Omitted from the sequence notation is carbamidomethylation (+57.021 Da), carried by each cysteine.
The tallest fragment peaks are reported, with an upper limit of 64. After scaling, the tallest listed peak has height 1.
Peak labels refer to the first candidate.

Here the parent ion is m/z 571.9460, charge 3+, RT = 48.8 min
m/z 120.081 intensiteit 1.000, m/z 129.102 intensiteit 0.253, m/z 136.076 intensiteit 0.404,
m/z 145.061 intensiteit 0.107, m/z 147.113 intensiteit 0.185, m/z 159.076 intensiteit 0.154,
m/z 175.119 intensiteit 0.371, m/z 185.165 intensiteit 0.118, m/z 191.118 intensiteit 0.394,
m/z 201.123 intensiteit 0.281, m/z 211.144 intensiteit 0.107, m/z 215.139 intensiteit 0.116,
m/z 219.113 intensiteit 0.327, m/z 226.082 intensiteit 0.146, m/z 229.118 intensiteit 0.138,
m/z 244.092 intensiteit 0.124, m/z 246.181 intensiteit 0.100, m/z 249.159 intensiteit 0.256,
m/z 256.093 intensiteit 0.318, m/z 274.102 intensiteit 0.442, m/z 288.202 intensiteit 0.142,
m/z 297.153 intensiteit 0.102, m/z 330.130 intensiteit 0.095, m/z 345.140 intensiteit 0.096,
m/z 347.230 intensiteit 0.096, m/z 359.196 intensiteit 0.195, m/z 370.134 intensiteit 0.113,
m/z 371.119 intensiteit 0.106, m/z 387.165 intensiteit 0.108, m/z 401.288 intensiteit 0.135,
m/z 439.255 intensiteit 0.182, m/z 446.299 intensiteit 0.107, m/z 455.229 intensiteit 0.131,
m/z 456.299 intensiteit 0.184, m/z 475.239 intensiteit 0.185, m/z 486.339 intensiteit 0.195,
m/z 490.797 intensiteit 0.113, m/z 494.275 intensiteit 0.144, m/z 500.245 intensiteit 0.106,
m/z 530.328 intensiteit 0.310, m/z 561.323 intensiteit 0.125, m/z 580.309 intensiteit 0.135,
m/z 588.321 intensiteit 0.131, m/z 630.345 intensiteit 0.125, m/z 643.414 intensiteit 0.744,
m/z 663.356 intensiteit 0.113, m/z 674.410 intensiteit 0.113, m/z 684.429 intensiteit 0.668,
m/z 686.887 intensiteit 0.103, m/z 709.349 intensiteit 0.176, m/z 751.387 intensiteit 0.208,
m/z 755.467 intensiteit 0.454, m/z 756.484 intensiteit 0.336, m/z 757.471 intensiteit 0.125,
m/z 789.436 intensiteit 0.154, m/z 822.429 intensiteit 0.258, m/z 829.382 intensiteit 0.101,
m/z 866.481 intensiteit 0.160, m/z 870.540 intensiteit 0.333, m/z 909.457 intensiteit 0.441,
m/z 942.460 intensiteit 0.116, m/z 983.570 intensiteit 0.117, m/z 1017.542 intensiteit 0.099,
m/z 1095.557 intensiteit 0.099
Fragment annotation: 175.119 y1 | 475.239 y3 | 588.321 y4 | 751.387 y5 | 822.429 y6 | 909.457 y7 | 455.229 y7^2+ | 1095.557 y9 | 219.113 b2 | 191.118 a2 | 256.093 internal DAS-H2O | 274.102 internal DAS | 330.130 internal VDD | 120.081 immonium F | 136.076 immonium Y
Proposed sequence: FAVDDASVSAYIYHR (99%)
Calculated monoisotopic mass: 1712.8158 Da; Precursor error: +0.2 ppm; Cleavages seen: 8 of 14; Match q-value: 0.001; Measured neutral mass: 1712.816 Da; Residues whose order the peaks leave open: F1-A2, V3-A6, S7-V8, Y13-H14
Probably co-isolated: ENVLNKDLDLDVSIK, 3+, precursor 572.31. Ions: 147.113 y1 | 244.092 b2 | 347.230 y3 | 446.299 y4 | 561.323 y5 | 674.410 y6 | 789.436 y7 | 1017.542 y9

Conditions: The sample comes from Psylliodes chrysocephalus. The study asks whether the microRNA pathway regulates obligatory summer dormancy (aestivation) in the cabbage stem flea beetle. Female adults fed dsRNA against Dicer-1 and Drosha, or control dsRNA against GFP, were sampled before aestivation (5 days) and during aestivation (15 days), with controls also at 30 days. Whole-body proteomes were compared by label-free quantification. The sample: material: whole body, adult females (pool of 4). Digested with trypsin. Acquisition: HCD on Q Exactive.